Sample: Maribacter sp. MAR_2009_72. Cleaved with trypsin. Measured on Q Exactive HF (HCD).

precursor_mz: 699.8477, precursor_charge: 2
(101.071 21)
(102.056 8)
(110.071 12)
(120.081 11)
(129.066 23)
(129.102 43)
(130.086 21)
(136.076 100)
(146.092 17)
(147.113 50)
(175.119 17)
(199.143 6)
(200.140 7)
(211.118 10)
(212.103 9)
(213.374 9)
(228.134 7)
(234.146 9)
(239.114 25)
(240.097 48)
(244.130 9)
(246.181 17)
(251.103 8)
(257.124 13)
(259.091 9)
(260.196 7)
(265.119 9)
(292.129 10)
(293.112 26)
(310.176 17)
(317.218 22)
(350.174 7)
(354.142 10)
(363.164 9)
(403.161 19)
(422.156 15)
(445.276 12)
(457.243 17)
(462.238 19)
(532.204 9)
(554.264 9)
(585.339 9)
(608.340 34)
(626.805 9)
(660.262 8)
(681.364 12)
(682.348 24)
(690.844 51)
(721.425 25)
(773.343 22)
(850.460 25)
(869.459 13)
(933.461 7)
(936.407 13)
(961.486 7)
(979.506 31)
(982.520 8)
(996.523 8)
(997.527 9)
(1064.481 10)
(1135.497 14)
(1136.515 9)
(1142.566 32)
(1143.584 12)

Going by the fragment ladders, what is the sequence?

The precursor ion (m/z 699.8477, charge 2+) has a neutral mass of 1397.681 Da.

y series, C-terminal end first, starting from the mass of water plus a proton (19.018):
y1 147.113: +128.095 = K
y2 246.181: +99.068 = V
y3 317.218: +71.037 = A
y4 445.276: +128.058 = Q
y5 608.340: +163.064 = Y
y6 721.425: +113.085 = L/I
y7 850.460: +129.035 = tentatively E
y8 979.506: +129.046 = E
y9 1142.566: +163.060 = Y
What is left from the last y ion to MH+: 256.12 = tentatively Q + Q

These steps get as far as <gap 256.12>YE<gap 129.035>LYQAVK, leaving the gaps open. Read L as L or I.

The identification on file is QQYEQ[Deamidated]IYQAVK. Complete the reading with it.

256.12: QQ, 256.117 by calculation
129.035: Q[Deamidated], 129.043 by calculation
Peptide mass: 1397.683 Da (calculated).

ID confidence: high, 99%
Peak identities:
a1 101.071
immonium E 102.056
y1-H2O 129.102
y1-NH3 130.086
immonium Y 136.076
y1 147.113
b2-H2O 239.114
b2-NH3 240.097
y2 246.181
b2 257.124
internal EQ[Deamidated] 259.091
internal YE-CO 265.119
internal QY 292.129
internal YE 293.112
y3 317.218
internal YQA 363.164
b3-NH3 403.161
internal YEQ[Deamidated] 422.156
y4 445.276
b4-NH3 532.204
y5 608.340
b5-H2O 660.262
precursor-H2O(2+) 690.844
y6 721.425
b6-H2O 773.343
y7 850.460
b7-H2O 936.407
y8 979.506
b9-H2O 1135.497
y9 1142.566